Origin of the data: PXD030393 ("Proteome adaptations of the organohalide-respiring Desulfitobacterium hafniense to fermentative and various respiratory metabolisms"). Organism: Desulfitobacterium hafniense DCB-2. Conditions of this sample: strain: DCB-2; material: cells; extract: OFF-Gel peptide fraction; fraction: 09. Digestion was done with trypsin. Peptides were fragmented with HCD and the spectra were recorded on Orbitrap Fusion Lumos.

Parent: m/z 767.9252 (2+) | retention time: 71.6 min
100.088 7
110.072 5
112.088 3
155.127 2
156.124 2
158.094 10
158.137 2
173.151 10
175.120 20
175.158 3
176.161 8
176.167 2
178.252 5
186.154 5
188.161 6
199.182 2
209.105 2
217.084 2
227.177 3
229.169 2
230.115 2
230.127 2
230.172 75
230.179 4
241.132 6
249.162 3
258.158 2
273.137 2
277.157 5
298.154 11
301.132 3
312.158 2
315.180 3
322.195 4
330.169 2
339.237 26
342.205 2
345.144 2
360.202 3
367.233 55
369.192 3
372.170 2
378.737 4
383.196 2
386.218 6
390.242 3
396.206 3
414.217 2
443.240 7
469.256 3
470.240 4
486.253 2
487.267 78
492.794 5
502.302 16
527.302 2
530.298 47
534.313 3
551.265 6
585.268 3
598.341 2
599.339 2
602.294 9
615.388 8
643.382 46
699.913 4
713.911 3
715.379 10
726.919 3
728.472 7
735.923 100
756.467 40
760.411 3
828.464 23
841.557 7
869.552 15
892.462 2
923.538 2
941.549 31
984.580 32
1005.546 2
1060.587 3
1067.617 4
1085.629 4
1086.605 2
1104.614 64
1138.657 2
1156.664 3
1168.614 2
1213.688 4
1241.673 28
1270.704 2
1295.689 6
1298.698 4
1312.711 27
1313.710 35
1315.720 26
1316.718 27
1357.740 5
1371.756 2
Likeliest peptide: [TMT6plex]-HYIIIDTAGM[Oxidation]R
Assignment confidence: 99%
Molecular formula: C65[13C]4H112N17[15N]O19S
Theoretical neutral mass: 1533.8176 Da
Precursor error: +11.9 ppm
Intensity explained: 71%
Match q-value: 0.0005
Protein match: GTPase Der (der, B8G2P9)
Position in protein: 225-235
Species: Desulfitobacterium hafniense
Precursor neutral mass: 1533.836 Da
Interpreted peaks:
- immonium H, 110.07
- immonium R-NH3, 112.09
- y1-NH3, 158.09
- y1, 175.12
- internal-TAG, 230.12
- intact tag, 230.17
- y2-CH4SO, 258.16
- internal-IDT-H2O, 312.16
- y3-CH4SO, 315.18
- internal-IDT, 330.17
- a1, 339.24
- internal-IID, 342.21
- internal-DTAG, 345.14
- b1, 367.23
- y4-CH4SO, 386.22
- internal-YII, 390.24
- y5-CH4SO, 487.27
- b6²⁺, 492.79
- a2, 502.30
- b2, 530.30
- b7-H2O²⁺, 534.31
- y5, 551.27
- b9-H2O²⁺, 598.34
- y6-CH4SO, 602.29
- a3, 615.39
- b3, 643.38
- y7-CH4SO, 715.38
- a4, 728.47
- parent-CH4SO²⁺, 735.92
- b4, 756.47
- y8-CH4SO, 828.46
- a5, 841.56
- b5, 869.55
- y8, 892.46
- y9-CH4SO, 941.55
- b6, 984.58
- y9, 1005.55
- b7-H2O, 1067.62
- b7, 1085.63
- y10-CH4SO, 1104.61
- b8-H2O, 1138.66
- b8, 1156.66
- y10, 1168.61
- b9, 1213.69